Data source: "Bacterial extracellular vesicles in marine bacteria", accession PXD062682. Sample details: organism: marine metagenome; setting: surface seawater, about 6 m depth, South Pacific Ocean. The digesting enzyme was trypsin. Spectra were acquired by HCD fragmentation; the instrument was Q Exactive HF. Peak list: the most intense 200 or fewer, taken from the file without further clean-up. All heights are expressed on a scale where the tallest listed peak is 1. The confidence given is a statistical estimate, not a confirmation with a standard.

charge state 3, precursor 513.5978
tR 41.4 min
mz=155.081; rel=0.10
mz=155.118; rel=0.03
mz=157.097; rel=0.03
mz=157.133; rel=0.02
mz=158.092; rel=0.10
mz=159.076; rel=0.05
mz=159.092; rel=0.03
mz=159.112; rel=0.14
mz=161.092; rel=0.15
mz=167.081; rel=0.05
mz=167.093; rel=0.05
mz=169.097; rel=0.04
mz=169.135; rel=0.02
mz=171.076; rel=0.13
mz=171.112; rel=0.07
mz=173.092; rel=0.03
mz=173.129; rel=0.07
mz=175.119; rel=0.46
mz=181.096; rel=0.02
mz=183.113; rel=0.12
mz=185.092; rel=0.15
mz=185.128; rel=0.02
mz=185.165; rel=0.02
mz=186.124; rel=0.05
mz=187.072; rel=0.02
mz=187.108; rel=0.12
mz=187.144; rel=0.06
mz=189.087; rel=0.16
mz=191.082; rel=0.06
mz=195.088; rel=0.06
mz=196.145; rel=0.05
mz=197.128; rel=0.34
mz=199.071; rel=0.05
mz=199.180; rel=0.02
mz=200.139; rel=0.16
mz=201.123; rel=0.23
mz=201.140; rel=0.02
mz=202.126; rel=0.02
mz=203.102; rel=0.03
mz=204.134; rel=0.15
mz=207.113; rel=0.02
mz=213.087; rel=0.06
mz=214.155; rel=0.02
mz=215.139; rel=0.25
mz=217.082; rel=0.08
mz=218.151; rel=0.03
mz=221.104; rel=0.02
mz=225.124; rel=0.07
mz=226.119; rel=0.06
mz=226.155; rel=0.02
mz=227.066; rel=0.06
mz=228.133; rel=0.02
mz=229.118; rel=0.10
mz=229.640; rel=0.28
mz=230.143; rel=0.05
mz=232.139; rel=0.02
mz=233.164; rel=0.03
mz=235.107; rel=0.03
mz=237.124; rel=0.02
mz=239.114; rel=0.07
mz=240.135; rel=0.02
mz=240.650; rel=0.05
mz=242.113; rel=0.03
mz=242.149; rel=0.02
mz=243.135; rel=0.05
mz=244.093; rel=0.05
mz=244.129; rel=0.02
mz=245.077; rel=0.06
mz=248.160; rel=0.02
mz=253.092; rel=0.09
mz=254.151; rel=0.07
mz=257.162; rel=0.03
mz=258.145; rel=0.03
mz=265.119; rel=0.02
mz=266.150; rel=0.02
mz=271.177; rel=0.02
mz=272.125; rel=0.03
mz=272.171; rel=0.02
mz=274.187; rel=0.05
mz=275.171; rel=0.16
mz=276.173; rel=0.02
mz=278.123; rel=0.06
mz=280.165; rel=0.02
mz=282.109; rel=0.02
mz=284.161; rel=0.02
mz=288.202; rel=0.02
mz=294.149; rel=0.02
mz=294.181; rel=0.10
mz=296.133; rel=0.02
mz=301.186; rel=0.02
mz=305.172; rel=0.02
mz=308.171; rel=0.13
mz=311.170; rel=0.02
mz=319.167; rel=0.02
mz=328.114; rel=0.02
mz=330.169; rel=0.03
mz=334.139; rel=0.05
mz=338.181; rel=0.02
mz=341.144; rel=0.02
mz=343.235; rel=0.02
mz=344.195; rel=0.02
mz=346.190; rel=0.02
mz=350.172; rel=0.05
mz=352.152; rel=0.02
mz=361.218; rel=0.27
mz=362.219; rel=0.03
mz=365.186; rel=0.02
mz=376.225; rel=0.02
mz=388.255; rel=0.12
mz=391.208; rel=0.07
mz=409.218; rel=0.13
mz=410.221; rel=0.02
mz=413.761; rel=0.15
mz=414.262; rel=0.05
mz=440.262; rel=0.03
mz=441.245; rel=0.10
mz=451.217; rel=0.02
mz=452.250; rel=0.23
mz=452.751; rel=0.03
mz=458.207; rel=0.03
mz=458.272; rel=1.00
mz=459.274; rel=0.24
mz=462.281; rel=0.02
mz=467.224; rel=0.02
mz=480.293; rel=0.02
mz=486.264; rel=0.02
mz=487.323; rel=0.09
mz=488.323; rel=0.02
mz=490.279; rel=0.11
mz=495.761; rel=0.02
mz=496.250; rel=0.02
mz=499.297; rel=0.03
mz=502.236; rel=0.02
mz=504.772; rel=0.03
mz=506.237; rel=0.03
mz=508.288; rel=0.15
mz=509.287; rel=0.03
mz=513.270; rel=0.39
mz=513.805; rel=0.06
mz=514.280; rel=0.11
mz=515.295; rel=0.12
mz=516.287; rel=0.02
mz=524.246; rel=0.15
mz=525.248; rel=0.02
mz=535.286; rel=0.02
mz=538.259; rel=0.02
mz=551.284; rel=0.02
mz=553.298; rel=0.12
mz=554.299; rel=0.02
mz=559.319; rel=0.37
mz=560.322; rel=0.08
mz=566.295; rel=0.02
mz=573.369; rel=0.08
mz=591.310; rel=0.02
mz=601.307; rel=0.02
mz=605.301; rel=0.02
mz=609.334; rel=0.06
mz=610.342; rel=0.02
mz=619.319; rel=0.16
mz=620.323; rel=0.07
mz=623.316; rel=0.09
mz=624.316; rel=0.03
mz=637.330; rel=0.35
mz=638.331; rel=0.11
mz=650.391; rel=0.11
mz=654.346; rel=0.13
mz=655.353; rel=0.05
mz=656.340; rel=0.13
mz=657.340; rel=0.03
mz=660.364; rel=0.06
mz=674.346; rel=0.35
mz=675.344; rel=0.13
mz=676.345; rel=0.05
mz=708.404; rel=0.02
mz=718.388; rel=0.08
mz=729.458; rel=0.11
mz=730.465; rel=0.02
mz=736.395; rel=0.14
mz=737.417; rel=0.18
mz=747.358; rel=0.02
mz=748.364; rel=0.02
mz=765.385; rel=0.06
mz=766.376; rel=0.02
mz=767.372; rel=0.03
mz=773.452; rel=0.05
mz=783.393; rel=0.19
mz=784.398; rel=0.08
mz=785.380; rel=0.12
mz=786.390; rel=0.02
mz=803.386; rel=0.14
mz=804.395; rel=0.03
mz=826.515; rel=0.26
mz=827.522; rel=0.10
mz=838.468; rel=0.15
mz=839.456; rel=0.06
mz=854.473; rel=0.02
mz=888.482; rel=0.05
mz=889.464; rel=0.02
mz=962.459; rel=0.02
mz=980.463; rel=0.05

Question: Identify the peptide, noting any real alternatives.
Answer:
  IGHTVEVEDTPSVR 99%

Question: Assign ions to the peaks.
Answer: 157.10 (int. PS-CO); 158.09 (y_1-NH3); 159.11 (int. SV-CO); 167.08 (int. PS-H2O); 167.09 (int. GH-CO); 169.10 (int. SV-H2O); 171.11 (b_2); 173.13 (int. TV-CO); 175.12 (y_1); 183.11 (int. TV-H2O); 185.09 (int. PS); 187.11 (int. SV); 189.09 (int. DT-CO); 195.09 (int. GH); 199.07 (int. DT-H2O); 201.12 (int. TV); 202.13 (int. TV isotope); 217.08 (int. DT); 221.10 (int. HT-H2O); 227.07 (int. ED-H2O); 229.12 (int. VE); 229.64 (y_4^2+); 230.14 (y_4^2+ isotope); 239.11 (int. HT); 245.08 (int. ED); 257.16 (y_2-NH3); 266.15 (int. PSV-H2O); 274.19 (y_2); 278.12 (int. GHT-H2O); 280.17 (y_5^2+); 284.16 (int. PSV); 296.13 (int. GHT); 308.17 (b_3); 319.17 (b_6^2+); 338.18 (int. HTV); 344.20 (y_3-NH3); 361.22 (y_3); 362.22 (y_3 isotope); 391.21 (b_4-H2O); 409.22 (b_4); 410.22 (b_4 isotope); 440.26 (y_4-H2O); 441.25 (y_4-NH3); 458.27 (y_4); 459.27 (y_4 isotope); 467.22 (int. HTVE); 480.29 (a_5); 490.28 (b_5-H2O); 508.29 (b_5); 509.29 (b_5 isotope); 559.32 (y_5); 560.32 (y_5 isotope); 609.33 (a_6); 610.34 (a_6 isotope); 619.32 (b_6-H2O); 620.32 (b_6-H2O isotope); 637.33 (b_6); 638.33 (b_6 isotope); 656.34 (y_6-H2O); 657.34 (y_6-H2O isotope); 674.35 (y_6); 675.34 (y_6 isotope); 676.35 (y_6 2nd isotope); 708.40 (a_7); 718.39 (b_7-H2O); 736.40 (b_7); 785.38 (y_7-H2O); 786.39 (y_7-H2O isotope); 803.39 (y_7); 804.40 (y_7 isotope); 962.46 (b_9-H2O); 980.46 (b_9)

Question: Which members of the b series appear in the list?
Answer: b2, b3, b4, b5, b6, b7 and b9.

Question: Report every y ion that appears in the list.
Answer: y1, y2, y3, y4, y5, y6 and y7.